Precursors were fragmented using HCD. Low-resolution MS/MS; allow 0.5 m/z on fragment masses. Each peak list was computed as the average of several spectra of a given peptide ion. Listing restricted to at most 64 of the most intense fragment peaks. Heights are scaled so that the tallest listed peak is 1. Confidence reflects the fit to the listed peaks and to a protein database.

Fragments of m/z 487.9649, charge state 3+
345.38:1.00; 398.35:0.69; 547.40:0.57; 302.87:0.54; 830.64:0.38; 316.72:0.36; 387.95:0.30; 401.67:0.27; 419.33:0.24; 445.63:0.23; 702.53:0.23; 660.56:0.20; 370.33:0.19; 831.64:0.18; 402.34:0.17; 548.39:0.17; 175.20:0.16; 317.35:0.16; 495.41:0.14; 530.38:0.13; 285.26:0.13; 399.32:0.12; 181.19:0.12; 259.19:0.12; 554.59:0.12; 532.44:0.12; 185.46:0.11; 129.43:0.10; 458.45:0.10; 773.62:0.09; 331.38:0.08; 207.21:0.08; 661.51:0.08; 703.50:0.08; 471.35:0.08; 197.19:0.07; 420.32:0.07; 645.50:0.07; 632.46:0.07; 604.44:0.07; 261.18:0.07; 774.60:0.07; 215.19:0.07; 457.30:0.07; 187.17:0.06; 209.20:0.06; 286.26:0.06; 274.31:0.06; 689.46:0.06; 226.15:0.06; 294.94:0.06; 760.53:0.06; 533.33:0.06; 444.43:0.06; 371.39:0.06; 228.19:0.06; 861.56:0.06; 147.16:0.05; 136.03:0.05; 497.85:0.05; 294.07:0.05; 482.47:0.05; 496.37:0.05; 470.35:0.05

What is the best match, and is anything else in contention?
#1 RQIPHGLLPFRK | 99%

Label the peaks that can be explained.
147.16 is y1, 274.31 is y4(2+), 285.26 is b2, 316.72 is b5(2+), 345.38 is b6(2+), 370.33 is a3, 398.35 is b3, 399.32 is b3 13C, 458.45 is b8(2+), 495.41 is b4, 496.37 is b4 13C, 530.38 is y4-NH3, 547.40 is y4, 548.39 is y4 13C, 604.44 is a5, 632.46 is b5, 660.56 is y5, 661.51 is y5 13C, 689.46 is b6, 773.62 is y6, 830.64 is y7, 831.64 is y7 13C

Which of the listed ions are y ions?
y1, y4, y5, y6 and y7.

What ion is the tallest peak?
For m/z 345.38, the assignment is b6(2+): the first 6 residues (RQIPHG), charge 2+.